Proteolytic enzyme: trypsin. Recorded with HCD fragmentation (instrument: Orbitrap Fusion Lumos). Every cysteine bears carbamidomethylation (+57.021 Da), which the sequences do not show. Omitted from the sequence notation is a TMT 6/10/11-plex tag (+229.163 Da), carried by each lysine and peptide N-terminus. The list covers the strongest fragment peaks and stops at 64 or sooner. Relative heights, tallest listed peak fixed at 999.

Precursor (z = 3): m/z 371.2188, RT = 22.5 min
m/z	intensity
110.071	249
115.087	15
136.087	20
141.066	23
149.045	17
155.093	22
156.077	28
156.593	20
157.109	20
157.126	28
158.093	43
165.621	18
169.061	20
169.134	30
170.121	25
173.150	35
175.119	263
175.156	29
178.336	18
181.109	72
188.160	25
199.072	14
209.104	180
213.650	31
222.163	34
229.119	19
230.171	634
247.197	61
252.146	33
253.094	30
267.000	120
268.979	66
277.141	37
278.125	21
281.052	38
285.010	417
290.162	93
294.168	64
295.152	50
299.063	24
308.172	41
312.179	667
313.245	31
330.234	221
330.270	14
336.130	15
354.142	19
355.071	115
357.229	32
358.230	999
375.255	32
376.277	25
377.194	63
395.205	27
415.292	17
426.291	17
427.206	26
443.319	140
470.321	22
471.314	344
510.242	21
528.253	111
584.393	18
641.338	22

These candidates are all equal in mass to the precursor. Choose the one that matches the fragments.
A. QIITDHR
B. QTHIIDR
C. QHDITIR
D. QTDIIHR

Answer: A

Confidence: 0.99
Fragment assignments: immonium H = 110.071, y2++ = 156.593, y1-H2O = 157.109, y1-NH3 = 158.093, y1 = 175.119, tag ion = 230.171, y6+++ = 252.146, internal DH = 253.094, y2-H2O = 294.168, y2-NH3 = 295.152, y2 = 312.179, a1 = 330.234, internal TDH-H2O = 336.130, internal TDH = 354.142, b1 = 358.230, y3 = 427.206, a2 = 443.319, b2 = 471.314, y4-H2O = 510.242, y4 = 528.253, b3 = 584.393, y5 = 641.338